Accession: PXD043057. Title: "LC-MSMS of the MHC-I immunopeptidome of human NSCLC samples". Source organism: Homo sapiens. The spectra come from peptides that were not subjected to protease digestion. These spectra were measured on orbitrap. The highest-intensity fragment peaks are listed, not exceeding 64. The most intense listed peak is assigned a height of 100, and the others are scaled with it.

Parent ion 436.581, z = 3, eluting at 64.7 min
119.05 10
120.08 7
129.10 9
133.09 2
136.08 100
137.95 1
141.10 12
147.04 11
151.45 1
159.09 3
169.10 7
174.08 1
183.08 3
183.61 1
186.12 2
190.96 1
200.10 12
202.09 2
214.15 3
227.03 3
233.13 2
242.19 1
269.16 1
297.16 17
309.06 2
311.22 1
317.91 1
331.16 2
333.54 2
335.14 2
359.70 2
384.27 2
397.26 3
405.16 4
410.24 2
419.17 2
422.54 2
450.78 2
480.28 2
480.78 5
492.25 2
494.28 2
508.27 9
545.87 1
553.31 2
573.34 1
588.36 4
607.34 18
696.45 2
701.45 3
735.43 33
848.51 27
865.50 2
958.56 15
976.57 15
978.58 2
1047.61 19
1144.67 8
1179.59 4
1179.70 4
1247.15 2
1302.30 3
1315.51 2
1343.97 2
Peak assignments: y3 at 508.27, y4 at 607.34, y5 at 735.43, y6 at 848.51, y7 at 976.57, y8 at 1047.61, y9 at 1144.67, y5-NH3^2 at 359.70, a2 at 233.13, internal PA-CO at 141.10, internal PA at 169.10, internal AQ at 200.10, internal IK at 242.19, internal PAQ at 297.16, internal KVR at 384.27, internal PAQI at 410.24, immonium F at 120.08, immonium Y at 136.08, immonium W at 159.09
What it could be:
#1 YPAQIKVRWF, 99%
Modifications: none | Formula: C65H94N16O13 | Matched intensity: 69% | Backbone bonds with an ion: 7 of 9 | Stretches of unproven order: R8-F10